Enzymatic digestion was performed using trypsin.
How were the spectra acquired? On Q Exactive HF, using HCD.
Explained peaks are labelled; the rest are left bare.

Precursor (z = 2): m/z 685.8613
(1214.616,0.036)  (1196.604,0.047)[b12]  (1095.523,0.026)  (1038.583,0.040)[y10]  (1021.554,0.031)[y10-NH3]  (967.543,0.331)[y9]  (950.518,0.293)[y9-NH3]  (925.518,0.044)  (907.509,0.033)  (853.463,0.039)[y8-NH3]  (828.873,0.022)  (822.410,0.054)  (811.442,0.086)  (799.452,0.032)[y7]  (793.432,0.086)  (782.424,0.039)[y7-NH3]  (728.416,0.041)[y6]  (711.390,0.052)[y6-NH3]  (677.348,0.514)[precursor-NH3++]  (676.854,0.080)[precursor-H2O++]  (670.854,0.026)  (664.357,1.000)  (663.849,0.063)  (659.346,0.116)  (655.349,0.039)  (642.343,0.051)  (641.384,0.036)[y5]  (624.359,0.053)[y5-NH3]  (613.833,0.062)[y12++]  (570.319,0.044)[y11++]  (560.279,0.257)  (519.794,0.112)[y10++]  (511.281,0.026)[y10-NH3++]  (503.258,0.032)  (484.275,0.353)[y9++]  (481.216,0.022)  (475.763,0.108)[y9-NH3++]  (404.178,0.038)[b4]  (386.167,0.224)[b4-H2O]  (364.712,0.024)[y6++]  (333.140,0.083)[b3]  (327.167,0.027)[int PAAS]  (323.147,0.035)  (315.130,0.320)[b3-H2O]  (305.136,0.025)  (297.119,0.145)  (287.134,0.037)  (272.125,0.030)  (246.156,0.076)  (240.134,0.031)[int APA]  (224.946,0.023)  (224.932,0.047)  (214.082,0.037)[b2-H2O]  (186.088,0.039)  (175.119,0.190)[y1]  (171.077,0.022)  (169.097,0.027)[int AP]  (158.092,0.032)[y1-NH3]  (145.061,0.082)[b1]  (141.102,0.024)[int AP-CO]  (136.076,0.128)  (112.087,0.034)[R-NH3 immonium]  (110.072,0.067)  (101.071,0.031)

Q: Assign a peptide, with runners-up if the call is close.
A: [Carbamyl]-TSTAPAASPNVRR
How sure: 90%

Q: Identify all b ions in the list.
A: b1, b3, b4 and b12.

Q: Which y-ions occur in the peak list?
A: y1, y5, y6, y7, y9, y10, y11 and y12.

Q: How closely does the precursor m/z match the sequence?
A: Referenced to the computed m/z of 685.8604, the error is +1.3 ppm.